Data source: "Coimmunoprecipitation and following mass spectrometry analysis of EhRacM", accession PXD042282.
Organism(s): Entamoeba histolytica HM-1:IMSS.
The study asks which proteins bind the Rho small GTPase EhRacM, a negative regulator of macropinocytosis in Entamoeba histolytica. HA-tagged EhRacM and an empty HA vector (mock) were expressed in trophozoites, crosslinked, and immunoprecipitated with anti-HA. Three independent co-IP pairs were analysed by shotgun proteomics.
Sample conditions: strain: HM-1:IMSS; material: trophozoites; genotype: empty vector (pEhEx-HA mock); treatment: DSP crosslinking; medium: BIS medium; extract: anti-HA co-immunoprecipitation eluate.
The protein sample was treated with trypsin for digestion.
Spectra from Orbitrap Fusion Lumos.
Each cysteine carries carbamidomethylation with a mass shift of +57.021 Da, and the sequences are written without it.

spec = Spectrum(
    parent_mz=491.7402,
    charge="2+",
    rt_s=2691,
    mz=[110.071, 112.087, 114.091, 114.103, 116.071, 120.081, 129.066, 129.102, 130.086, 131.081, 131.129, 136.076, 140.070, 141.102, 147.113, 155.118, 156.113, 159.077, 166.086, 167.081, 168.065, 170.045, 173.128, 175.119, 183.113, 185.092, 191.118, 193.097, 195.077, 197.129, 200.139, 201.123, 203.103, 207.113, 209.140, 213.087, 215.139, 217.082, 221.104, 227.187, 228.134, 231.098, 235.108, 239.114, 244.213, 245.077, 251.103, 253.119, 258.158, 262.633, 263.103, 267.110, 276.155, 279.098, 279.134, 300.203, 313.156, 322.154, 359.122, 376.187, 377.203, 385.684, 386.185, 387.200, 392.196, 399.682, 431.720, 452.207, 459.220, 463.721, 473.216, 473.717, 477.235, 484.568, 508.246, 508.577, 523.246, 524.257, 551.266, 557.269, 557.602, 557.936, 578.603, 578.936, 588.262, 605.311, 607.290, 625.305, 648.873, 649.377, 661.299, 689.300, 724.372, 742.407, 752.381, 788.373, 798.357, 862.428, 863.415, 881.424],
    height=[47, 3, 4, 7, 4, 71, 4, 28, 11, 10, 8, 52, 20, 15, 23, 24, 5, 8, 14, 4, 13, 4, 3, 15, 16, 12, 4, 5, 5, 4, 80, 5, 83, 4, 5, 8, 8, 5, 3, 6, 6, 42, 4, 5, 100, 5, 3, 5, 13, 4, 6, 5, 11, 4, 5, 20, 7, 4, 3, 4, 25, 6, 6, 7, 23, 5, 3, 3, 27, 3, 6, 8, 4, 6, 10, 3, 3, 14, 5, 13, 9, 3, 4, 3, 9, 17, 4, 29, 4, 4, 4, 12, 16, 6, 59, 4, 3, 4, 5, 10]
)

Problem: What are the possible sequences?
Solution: TEFDITEK (0.99)

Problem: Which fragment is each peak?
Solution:
* 120.081 = imm. F
* 129.102 = y1-H2O
* 130.086 = y1-NH3
* 147.113 = y1
* 203.103 = a2
* 213.087 = b2-H2O
* 231.098 = b2
* 276.155 = y2
* 376.187 = int(FDI)
* 377.203 = y3
* 477.235 = int(FDIT)
* 588.262 = b5-H2O
* 605.311 = y5
* 752.381 = y6
* 863.415 = y7-H2O
* 881.424 = y7

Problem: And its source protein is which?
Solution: 60S ribosomal protein L3, putative (EHI_005890, C4LW09), residues 297 to 304; it is shared, with other genes numbering 1.

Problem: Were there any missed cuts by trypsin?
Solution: Missed cleavages: none.

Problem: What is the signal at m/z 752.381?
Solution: The ion y6 accounts for m/z 752.381: the last 6 residues (FDITEK), charge 1+.